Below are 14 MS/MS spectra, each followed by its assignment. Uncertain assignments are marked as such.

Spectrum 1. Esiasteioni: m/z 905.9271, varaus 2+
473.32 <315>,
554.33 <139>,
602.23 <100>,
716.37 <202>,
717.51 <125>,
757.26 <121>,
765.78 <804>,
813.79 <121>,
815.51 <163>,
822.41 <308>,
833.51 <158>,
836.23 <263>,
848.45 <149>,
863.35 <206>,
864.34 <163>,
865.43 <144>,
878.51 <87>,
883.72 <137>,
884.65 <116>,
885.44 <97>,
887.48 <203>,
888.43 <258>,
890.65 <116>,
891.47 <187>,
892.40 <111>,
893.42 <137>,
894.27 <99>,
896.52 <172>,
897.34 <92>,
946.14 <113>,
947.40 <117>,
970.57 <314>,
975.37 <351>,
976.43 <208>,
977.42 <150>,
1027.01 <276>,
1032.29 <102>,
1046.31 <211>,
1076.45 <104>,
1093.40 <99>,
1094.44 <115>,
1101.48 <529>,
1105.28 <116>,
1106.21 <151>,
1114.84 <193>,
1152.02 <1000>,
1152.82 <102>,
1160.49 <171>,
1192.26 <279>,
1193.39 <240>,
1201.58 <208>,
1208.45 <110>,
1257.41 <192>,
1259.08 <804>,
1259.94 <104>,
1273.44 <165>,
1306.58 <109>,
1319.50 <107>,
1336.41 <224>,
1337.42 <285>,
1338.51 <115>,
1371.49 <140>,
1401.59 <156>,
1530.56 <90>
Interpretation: NPDLNPNPIGQLQELC[+45.9877] [99%]
Theoretical neutral mass: 1809.8390 Da
Cleavages seen: 8 of 15
Neutral mass: 1809.840 Da
Peptide ends: one end was not made by the enzyme
Order not shown by the fragments: N1-L4, P6-N7, P8-I9, Q11-L12, L15-C16
Assigned peaks: 554.33 [b5] | 836.23 [y7] | 975.37 [b9] | 976.43 [b9 M+1] | 1032.29 [b10] | 1046.31 [y9] | 1160.49 [y10 or b11] | 1257.41 [y11] | 1273.44 [b12] | 1371.49 [y12] | 1401.59 [b13] | 1530.56 [b14]

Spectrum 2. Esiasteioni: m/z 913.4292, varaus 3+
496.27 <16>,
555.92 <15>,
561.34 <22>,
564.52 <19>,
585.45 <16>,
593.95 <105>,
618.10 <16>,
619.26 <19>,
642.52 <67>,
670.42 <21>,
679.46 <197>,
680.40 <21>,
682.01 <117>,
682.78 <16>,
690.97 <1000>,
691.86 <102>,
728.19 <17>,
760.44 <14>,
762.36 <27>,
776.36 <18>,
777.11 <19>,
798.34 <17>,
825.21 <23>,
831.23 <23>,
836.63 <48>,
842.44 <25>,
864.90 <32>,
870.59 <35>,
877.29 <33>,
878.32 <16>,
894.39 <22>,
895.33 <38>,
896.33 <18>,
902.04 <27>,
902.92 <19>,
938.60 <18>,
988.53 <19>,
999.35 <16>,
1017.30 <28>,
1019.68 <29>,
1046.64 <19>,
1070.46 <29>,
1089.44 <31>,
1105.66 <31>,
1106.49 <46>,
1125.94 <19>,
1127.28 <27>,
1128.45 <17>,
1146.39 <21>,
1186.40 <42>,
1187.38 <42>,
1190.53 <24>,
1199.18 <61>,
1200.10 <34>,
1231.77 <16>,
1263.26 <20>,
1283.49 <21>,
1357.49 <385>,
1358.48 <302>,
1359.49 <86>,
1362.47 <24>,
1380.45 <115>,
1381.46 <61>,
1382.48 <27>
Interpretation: VIQWATYHKDDPPPPDDDENKEK with an M+1 precursor [98%]
Theoretical neutral mass: 2736.2667 Da
Cleavages seen: 9 of 22
Neutral mass: 2737.266 Da (M+1 peak)
Order not shown by the fragments: V1-I2, W4-A5, T6-D11, P15-D16, D18-K23
Assigned peaks: 593.95 [y10^2+] | 679.46 [b11^2+] | 690.97 [y12^2+] | 762.36 [y6] | 877.29 [y7] | 878.32 [y7 M+1] | 1070.46 [y18^2+] | 1089.44 [y9] | 1186.40 [y10] | 1199.18 [y20^2+] | 1263.26 [y21^2+] | 1283.49 [y11] | 1357.49 [b11] | 1358.48 [b11 M+1] | 1362.47 [y12-H2O] | 1380.45 [y12] | 1381.46 [y12 M+1]

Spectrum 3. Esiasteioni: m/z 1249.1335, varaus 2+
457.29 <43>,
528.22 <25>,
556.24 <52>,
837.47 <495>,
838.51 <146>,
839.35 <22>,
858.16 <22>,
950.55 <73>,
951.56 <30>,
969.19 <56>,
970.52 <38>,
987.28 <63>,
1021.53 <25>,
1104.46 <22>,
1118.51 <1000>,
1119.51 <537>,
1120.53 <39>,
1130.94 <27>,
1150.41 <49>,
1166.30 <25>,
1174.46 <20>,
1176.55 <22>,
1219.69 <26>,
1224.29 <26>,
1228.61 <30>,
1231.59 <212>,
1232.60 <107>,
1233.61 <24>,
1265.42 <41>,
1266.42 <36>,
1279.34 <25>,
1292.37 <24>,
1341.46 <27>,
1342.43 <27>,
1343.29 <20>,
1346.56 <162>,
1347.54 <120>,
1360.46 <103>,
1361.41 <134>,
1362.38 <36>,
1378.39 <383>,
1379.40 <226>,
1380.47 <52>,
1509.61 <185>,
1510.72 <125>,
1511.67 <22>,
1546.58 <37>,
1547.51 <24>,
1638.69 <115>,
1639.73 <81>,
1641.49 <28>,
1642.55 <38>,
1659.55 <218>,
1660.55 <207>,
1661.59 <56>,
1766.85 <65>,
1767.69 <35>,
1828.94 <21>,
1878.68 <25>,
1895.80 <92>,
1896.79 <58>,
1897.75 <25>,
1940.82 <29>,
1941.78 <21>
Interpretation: VSDEGIEQEYDLPALPALVFYK with an M+1 precursor [99%]
Theoretical neutral mass: 2495.2472 Da
Cleavages seen: 12 of 21
Neutral mass: 2496.252 Da (M+1 peak)
Order not shown by the fragments: V1-I6, P16-L18, F20-K22
Assigned peaks: 457.29 [y3] | 556.24 [y4] | 837.47 [y7] | 838.51 [y7 M+1] | 858.16 [b8] | 950.55 [y8] | 951.56 [y8 M+1] | 969.19 [b9-H2O] | 987.28 [b9] | 1021.53 [y9] | 1118.51 [y10] | 1119.51 [y10 M+1] | 1150.41 [b10] | 1231.59 [y11] | 1232.60 [y11 M+1] | 1265.42 [b11] | 1266.42 [b11 M+1] | 1346.56 [y12] | 1347.54 [y12 M+1] | 1360.46 [b12-H2O] | 1361.41 [b12-NH3] | 1362.38 [b12-NH3 M+1] | 1378.39 [b12] | 1379.40 [b12 M+1] | 1509.61 [y13] | 1510.72 [y13 M+1] | 1546.58 [b14] | 1547.51 [b14 M+1] | 1638.69 [y14] | 1639.73 [y14 M+1] | 1641.49 [b15-H2O] | 1642.55 [b15-NH3] | 1659.55 [b15] | 1660.55 [b15 M+1] | 1766.85 [y15] | 1767.69 [y15 M+1] | 1878.68 [y16-NH3] | 1895.80 [y16] | 1896.79 [y16 M+1] | 1940.82 [b18] | 1941.78 [b18 M+1]

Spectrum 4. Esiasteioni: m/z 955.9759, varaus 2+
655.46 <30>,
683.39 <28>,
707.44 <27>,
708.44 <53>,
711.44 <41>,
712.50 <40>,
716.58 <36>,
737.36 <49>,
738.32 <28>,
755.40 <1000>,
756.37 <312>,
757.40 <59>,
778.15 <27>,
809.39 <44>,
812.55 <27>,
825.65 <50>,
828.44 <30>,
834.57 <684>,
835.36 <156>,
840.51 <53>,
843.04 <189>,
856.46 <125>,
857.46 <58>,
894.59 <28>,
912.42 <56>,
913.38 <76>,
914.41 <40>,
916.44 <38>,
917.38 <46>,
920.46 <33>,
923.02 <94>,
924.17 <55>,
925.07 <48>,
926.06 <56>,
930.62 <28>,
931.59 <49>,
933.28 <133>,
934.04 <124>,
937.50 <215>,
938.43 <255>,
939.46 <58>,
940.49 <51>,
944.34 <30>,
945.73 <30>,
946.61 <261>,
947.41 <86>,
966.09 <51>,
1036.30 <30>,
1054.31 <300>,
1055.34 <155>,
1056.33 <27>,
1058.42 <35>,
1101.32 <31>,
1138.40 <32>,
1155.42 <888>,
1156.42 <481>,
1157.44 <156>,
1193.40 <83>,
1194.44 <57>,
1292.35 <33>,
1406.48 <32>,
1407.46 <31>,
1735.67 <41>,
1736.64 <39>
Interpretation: LEIMNVRPSDSGTYTAR with an M+1 precursor [90%]
Theoretical neutral mass: 1908.9364 Da
Cleavages seen: 5 of 16
Neutral mass: 1909.937 Da (M+1 peak)
Order not shown by the fragments: L1-E2, I3-N5, V6-R7, P8-D10, S11-A16
Assigned peaks: 655.46 [y12^2+] | 683.39 [b6-NH3] | 737.36 [y7-H2O] | 755.40 [y7] | 756.37 [y7 M+1] | 828.44 [a7] | 834.57 [y15^2+] | 856.46 [b7] | 857.46 [b7 M+1] | 946.61 [precursor-H2O^2+] | 1036.30 [y10-H2O] | 1054.31 [y10] | 1055.34 [y10 M+1] | 1138.40 [b10-NH3] | 1155.42 [b10] | 1156.42 [b10 M+1] | 1193.40 [y11-NH3] | 1194.44 [y11-NH3 M+1] | 1735.67 [b16] | 1736.64 [b16 M+1]

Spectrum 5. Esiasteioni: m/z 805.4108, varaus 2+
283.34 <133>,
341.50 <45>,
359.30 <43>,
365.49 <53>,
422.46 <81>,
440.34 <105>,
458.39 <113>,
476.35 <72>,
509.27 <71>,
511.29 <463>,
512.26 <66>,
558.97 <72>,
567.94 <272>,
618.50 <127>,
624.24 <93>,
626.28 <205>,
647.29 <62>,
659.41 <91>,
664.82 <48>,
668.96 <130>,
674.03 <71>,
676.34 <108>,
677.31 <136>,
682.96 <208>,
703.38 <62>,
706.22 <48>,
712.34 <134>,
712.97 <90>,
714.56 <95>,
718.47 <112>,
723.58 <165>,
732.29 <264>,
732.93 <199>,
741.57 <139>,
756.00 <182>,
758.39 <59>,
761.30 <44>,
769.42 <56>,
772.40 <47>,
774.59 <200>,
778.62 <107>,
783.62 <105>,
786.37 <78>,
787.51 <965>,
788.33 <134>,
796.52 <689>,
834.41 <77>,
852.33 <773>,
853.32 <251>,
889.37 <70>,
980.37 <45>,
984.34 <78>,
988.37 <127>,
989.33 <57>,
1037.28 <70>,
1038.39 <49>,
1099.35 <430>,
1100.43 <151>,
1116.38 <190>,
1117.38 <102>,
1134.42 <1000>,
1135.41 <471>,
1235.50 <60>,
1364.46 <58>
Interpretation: VSSTTPGKPEN[+0.9840]GHAVK [98%]
Theoretical neutral mass: 1608.8107 Da
Cleavages seen: 13 of 15
Neutral mass: 1608.807 Da
Order not shown by the fragments: P9-E10, G12-H13
Assigned peaks: 476.35 [b5] | 511.29 [y5] | 512.26 [y5 M+1] | 567.94 [y11^2+] | 618.50 [y12^2+] | 626.28 [y6] | 647.29 [b13^2+] | 668.96 [y13^2+] | 682.96 [b14^2+] | 703.38 [y14-H2O^2+] | 712.34 [y14^2+] | 732.29 [b15^2+] | 756.00 [y15^2+] | 758.39 [b8] | 796.52 [precursor-H2O^2+] | 834.41 [y8-H2O] | 852.33 [y8] | 853.32 [y8 M+1] | 980.37 [y9] | 984.34 [b10] | 1037.28 [y10] | 1038.39 [y10 M+1] | 1099.35 [b11] | 1100.43 [b11 M+1] | 1134.42 [y11] | 1135.41 [y11 M+1] | 1235.50 [y12] | 1364.46 [b14]

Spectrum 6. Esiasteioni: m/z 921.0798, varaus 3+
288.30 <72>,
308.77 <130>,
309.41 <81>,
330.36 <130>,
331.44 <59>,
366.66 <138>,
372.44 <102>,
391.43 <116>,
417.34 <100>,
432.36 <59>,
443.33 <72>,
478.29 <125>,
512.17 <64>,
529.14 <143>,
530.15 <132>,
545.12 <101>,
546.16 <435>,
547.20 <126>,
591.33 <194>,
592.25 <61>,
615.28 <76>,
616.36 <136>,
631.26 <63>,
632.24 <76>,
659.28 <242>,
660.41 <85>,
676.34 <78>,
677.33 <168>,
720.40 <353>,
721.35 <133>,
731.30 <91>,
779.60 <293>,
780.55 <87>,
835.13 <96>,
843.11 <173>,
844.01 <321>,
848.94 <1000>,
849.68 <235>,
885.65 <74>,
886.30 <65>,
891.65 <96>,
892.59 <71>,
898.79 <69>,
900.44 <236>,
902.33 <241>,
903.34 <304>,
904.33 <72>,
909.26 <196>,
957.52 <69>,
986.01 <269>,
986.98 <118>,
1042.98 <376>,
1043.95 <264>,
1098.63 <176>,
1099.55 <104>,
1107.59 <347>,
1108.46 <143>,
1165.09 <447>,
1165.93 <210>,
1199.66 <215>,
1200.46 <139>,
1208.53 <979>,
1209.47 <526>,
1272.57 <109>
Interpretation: SEKSDENGNIEGSYTFVGDDGVERR with an M+1 precursor [98%]
Theoretical neutral mass: 2759.2271 Da
Cleavages seen: 14 of 24
Neutral mass: 2760.218 Da (M+1 peak)
Order not shown by the fragments: S1-E2, S13-V17, G18-D19, G21-R25
Assigned peaks: 308.77 [y5^2+] | 432.36 [b4] | 529.14 [b5-H2O] | 616.36 [y5] | 631.26 [b12^2+] | 659.28 [b6-NH3] | 660.41 [b6-NH3 M+1] | 676.34 [b6] | 731.30 [y6] | 779.60 [y14^2+] | 844.01 [y15^2+] | 848.94 [y23^3+] | 900.44 [y16^2+] | 903.34 [y8] | 904.33 [y8 M+1] | 957.52 [y17^2+] | 986.01 [y18^2+] | 1042.98 [y19^2+] | 1098.63 [y20-H2O^2+] | 1107.59 [y20^2+] | 1165.09 [y21^2+] | 1199.66 [y22-H2O^2+] | 1208.53 [y22^2+] | 1272.57 [y23^2+]

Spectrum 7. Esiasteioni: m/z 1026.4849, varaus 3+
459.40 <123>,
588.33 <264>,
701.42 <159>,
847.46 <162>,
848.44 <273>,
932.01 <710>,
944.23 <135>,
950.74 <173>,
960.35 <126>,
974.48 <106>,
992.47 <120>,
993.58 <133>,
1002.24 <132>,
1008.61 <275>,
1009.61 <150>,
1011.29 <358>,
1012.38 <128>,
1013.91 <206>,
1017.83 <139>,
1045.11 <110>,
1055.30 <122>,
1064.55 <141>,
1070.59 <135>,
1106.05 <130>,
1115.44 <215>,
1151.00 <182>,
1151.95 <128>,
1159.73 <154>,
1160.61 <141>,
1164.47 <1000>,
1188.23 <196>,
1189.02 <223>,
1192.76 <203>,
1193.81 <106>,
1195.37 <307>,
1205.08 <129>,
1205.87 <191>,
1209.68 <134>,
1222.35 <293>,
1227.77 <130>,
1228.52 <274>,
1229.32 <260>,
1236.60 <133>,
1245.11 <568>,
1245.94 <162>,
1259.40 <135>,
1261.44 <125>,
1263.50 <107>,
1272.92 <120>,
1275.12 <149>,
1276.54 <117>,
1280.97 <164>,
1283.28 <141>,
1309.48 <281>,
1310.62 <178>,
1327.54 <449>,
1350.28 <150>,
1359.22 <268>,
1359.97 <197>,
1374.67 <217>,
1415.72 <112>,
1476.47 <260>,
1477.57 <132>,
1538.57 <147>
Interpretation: HVGYSNAGTVEFLADEGGNFYFIEVNAR with an M+1 precursor [70%]; or HVGYSN[+0.9840]AGTVEFLADEGGNFYFIEVNAR [15%]
Neutral mass: 3076.433 Da (M+1 peak)
Assigned peaks for the first candidate: 459.40 [y4] | 588.33 [y5] | 701.42 [y6] | 848.44 [y7] | 960.35 [b19^2+] | 993.58 [y8-H2O] | 1011.29 [y8] | 1012.38 [y8 M+1] | 1106.05 [b21-H2O^2+] | 1115.44 [b11] | 1189.02 [b22^2+] | 1245.11 [b23^2+] | 1309.48 [b24^2+] | 1350.28 [b25-H2O^2+] | 1359.22 [b25^2+]

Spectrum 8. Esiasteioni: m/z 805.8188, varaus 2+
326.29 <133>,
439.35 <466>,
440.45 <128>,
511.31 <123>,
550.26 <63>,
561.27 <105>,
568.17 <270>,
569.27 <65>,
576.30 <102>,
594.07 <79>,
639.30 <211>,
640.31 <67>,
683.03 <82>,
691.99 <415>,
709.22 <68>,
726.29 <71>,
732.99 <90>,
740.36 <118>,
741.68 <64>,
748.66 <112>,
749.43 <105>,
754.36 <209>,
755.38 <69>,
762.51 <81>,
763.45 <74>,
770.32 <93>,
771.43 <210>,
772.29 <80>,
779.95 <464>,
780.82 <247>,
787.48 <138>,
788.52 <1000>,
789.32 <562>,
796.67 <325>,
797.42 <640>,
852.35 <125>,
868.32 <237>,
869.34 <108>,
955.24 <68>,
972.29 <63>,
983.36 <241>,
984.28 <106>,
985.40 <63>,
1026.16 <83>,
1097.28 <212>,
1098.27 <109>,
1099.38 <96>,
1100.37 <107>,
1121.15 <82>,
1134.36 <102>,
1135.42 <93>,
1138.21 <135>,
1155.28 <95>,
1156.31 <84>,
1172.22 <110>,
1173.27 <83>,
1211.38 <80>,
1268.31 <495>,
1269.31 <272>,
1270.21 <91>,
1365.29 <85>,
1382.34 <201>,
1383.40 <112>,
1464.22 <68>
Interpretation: NNNGNNDNDAEYEK [99%]
Theoretical neutral mass: 1609.6241 Da
Cleavages seen: 11 of 13
Neutral mass: 1609.623 Da
Peptide ends: one end was not made by the enzyme
Order not shown by the fragments: Y12-K14
Assigned peaks: 439.35 [y3] | 440.45 [y3 M+1] | 550.26 [y4-H2O] | 568.17 [y4] | 569.27 [y4 M+1] | 639.30 [y5] | 640.31 [y5 M+1] | 691.99 [y12^2+] | 726.29 [b7-NH3] | 748.66 [y13^2+] | 754.36 [y6] | 755.38 [y6 M+1] | 796.67 [precursor-H2O^2+] | 868.32 [y7] | 869.34 [y7 M+1] | 955.24 [b9-NH3] | 972.29 [b9] | 983.36 [y8] | 984.28 [y8 M+1] | 1097.28 [y9] | 1098.27 [y9 M+1] | 1155.28 [b11-NH3] | 1156.31 [b11-NH3 M+1] | 1172.22 [b11] | 1173.27 [b11 M+1] | 1211.38 [y10] | 1268.31 [y11] | 1269.31 [y11 M+1] | 1382.34 [y12] | 1383.40 [y12 M+1]

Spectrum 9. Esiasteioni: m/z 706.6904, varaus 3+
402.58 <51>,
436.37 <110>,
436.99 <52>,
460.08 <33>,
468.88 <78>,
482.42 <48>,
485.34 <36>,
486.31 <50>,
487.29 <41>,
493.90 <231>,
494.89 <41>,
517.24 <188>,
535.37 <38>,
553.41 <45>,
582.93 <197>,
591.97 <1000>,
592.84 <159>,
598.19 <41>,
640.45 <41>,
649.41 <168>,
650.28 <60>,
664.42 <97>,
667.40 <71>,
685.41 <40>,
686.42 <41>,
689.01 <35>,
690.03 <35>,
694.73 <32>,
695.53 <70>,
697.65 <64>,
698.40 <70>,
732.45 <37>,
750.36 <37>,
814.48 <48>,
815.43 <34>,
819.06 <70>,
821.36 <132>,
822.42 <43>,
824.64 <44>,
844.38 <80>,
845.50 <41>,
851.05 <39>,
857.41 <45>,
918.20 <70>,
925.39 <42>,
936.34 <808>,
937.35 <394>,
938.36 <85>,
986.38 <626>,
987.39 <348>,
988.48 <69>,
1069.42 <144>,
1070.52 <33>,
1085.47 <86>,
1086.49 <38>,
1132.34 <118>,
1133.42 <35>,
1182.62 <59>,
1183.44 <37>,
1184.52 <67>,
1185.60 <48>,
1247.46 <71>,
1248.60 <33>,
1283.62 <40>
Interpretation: RTVEYTADPVN[+0.9840]GFNAVVHK [95%]
Theoretical neutral mass: 2117.0542 Da
Cleavages seen: 9 of 18
Neutral mass: 2117.049 Da
Order not shown by the fragments: R1-E4, Y5-T6, N14-K19
Assigned peaks: 436.37 [y8^2+] | 486.31 [b4] | 493.90 [y9^2+] | 517.24 [b9^2+] | 591.97 [y11^2+] | 649.41 [y12^2+] | 667.40 [y6] | 750.36 [b6] | 814.48 [y7] | 821.36 [b7] | 822.42 [b7 M+1] | 936.34 [b8] | 937.35 [b8 M+1] | 986.38 [y9 or b18^2+] | 1085.47 [y10] | 1086.49 [y10 M+1] | 1132.34 [b10] | 1133.42 [b10 M+1] | 1182.62 [y11] | 1183.44 [y11 M+1] | 1247.46 [b11] | 1248.60 [b11 M+1]

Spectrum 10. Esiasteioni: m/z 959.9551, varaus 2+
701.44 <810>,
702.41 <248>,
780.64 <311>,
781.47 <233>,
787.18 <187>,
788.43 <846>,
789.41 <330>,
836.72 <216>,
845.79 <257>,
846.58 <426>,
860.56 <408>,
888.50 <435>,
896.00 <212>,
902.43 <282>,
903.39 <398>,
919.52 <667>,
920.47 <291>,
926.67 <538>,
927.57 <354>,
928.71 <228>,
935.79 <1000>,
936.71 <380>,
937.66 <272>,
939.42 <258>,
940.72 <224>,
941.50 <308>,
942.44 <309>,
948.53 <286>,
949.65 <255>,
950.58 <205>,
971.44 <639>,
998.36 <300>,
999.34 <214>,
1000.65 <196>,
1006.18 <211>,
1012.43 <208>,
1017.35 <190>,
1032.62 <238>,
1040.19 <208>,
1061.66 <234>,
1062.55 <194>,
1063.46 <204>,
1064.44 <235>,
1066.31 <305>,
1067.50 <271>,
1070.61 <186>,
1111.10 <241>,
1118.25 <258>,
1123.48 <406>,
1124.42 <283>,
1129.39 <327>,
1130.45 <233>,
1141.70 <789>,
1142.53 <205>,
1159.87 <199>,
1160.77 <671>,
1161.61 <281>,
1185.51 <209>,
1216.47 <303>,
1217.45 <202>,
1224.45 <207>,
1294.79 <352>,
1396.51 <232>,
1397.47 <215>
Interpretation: LIMYGDTGFMSPDNISR with an M+2 precursor [99%]
Theoretical neutral mass: 1915.8808 Da
Cleavages seen: 9 of 16
Neutral mass: 1917.896 Da (M+2 peak)
Order not shown by the fragments: G5-D6, P12-R17
Assigned peaks: 701.44 [y6] | 702.41 [y6 M+1] | 780.64 [y14^2+] | 788.43 [y7] | 789.41 [y7 M+1] | 845.79 [y15^2+] | 902.43 [y16^2+ or y8-NH3] | 919.52 [y8] | 920.47 [y8 M+1] | 998.36 [b9] | 999.34 [b9 M+1] | 1066.31 [y9] | 1123.48 [y10] | 1124.42 [y10 M+1] | 1129.39 [b10] | 1130.45 [b10 M+1] | 1216.47 [b11] | 1217.45 [b11 M+1] | 1224.45 [y11] | 1396.51 [y13] | 1397.47 [y13 M+1]

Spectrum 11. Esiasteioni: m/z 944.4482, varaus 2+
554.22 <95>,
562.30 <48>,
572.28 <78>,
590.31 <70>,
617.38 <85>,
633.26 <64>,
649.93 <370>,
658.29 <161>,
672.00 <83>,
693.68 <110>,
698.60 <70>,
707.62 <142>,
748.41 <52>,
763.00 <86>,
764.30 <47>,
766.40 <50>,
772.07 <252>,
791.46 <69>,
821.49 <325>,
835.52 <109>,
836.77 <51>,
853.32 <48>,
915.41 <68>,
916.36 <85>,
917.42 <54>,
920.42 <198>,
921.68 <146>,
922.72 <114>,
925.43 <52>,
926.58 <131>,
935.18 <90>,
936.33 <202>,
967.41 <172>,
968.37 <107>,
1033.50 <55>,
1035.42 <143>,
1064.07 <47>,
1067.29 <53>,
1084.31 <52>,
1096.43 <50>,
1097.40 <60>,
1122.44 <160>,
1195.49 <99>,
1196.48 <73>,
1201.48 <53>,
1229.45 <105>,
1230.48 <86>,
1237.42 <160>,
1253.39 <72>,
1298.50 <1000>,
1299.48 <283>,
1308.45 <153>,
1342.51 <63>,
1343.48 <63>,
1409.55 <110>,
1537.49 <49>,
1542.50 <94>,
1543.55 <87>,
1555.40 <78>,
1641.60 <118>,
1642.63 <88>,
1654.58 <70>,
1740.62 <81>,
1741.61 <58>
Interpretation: TVDYTADSVN[+0.9840]GFNAVVSK [98%]
Theoretical neutral mass: 1886.8898 Da
Cleavages seen: 10 of 17
Neutral mass: 1886.882 Da
Order not shown by the fragments: T1-Y4, N13-V16, S17-K18
Assigned peaks: 617.38 [y6] | 633.26 [b6-H2O] | 764.30 [y7] | 766.40 [b7] | 821.49 [y8] | 853.32 [b8] | 935.18 [precursor-H2O^2+] | 936.33 [y9] | 1035.42 [y10] | 1067.29 [b10] | 1096.43 [a11] | 1122.44 [y11] | 1237.42 [y12] | 1253.39 [b12-H2O] | 1308.45 [y13] | 1409.55 [y14] | 1537.49 [b15-H2O] | 1654.58 [b16]

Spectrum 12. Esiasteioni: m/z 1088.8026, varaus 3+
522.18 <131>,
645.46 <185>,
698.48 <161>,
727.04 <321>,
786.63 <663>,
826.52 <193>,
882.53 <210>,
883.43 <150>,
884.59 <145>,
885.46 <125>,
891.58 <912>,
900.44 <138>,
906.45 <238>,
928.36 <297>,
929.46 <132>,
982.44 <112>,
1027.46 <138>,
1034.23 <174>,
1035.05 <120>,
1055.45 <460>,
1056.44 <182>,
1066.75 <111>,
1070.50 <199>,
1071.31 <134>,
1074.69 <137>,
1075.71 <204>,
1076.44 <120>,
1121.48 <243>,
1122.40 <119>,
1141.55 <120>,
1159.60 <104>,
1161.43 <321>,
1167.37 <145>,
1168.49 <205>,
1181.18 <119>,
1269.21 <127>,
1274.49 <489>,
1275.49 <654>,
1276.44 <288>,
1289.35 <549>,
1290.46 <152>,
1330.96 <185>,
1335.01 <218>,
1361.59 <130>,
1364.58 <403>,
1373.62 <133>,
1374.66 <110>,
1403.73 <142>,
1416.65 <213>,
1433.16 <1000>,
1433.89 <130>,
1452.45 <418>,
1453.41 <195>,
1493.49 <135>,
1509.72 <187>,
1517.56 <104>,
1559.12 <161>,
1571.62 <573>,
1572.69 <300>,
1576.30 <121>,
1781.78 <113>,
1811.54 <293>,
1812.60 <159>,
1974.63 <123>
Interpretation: ADLVPVSSDGC[+45.9877]EFQFGIYPASSSC[+45.9877]STNYVK with an M+1 precursor [90%]
Theoretical neutral mass: 3262.3967 Da
Cleavages seen: 8 of 29
Neutral mass: 3263.386 Da (M+1 peak)
Order not shown by the fragments: A1-V4, P5-V6, S7-I17, P19-A20, S22-Y28
Assigned peaks: 645.46 [y12^2+] | 727.04 [y13^2+] | 906.45 [b17^2+] | 1027.46 [b19-H2O^2+] | 1034.23 [y9] | 1035.05 [y9 M+1] | 1121.48 [y10] | 1122.40 [y10 M+1] | 1289.35 [y12] | 1290.46 [y12 M+1] | 1335.01 [y24^2+] | 1433.16 [y26^2+] | 1452.45 [y13] | 1453.41 [y13 M+1] | 1509.72 [b28^2+] | 1559.12 [b29^2+] | 1811.54 [b17] | 1812.60 [b17 M+1] | 1974.63 [b18]

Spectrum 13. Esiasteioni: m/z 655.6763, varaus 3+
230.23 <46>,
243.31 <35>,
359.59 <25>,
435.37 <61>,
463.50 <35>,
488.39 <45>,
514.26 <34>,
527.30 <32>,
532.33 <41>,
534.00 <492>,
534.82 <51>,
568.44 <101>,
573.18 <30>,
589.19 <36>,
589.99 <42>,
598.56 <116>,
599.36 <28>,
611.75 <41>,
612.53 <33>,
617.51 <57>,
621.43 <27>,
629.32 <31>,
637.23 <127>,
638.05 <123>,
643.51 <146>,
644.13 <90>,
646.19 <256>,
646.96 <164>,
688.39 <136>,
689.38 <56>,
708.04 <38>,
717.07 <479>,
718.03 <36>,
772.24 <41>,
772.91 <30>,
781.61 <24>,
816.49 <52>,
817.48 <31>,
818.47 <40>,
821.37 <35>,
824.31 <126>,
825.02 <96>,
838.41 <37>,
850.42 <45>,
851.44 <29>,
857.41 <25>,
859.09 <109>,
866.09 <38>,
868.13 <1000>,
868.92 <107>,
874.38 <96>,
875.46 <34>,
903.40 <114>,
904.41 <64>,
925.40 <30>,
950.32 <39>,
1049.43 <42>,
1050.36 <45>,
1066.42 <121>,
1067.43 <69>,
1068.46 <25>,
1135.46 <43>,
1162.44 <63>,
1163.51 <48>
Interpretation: TQSSQPLSPISPIHQESK with an M+1 precursor [99%]
Theoretical neutral mass: 1963.0011 Da
Cleavages seen: 8 of 17
Neutral mass: 1964.007 Da (M+1 peak)
Order not shown by the fragments: T1-Q2, S4-Q5, L7-S8, P9-I10, P12-E16, S17-K18
Assigned peaks: 230.23 [b2] | 514.26 [b5-H2O] | 532.33 [b5] | 568.44 [y10^2+] | 629.32 [b6] | 717.07 [y13^2+] | 821.37 [y7-NH3] | 824.31 [y15^2+] | 838.41 [y7] | 859.09 [y16-H2O^2+] | 866.09 [b16^2+] | 868.13 [y16^2+] | 925.40 [y8]

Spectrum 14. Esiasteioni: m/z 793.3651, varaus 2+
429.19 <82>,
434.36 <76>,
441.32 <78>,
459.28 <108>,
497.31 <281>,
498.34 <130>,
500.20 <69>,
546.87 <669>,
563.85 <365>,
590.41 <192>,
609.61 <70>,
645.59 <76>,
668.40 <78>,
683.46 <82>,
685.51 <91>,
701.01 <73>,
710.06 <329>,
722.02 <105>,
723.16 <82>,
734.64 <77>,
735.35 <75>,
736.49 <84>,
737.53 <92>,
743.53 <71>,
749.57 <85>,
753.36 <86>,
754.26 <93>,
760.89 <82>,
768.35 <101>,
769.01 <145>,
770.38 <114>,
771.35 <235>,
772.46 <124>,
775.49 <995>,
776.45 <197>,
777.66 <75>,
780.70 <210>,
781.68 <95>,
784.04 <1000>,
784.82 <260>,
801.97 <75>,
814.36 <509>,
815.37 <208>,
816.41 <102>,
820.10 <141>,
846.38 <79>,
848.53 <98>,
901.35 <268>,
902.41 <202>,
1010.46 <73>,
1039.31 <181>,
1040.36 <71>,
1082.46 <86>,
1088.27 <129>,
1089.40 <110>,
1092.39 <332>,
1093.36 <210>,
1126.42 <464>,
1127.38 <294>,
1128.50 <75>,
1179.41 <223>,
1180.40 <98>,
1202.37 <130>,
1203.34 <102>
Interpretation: QDSGAPQSPPWMQR with an M+1 precursor [70%]
Neutral mass: 1584.716 Da (M+1 peak)
Assigned peaks: 434.36 [y3] | 441.32 [b5-H2O] | 459.28 [b5] | 563.85 [y9^2+] | 753.36 [b8-H2O] | 754.26 [b8-NH3] | 771.35 [b8] | 772.46 [b8 M+1] | 784.04 [precursor-H2O^2+] | 814.36 [y6] | 815.37 [y6 M+1] | 901.35 [y7] | 1126.42 [y9] | 1127.38 [y9 M+1]

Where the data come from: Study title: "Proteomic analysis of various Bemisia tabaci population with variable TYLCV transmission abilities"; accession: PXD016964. Biological source: Bemisia tabaci. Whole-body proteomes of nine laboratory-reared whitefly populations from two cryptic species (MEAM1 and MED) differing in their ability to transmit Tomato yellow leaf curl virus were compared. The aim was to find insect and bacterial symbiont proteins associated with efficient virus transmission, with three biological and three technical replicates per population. Experimental condition: material: whole adult insects; medium: cotton seedlings. The proteins were cleaved with trypsin. Run on LTQ Orbitrap Velos. Fragment tolerance: 0.5 m/z.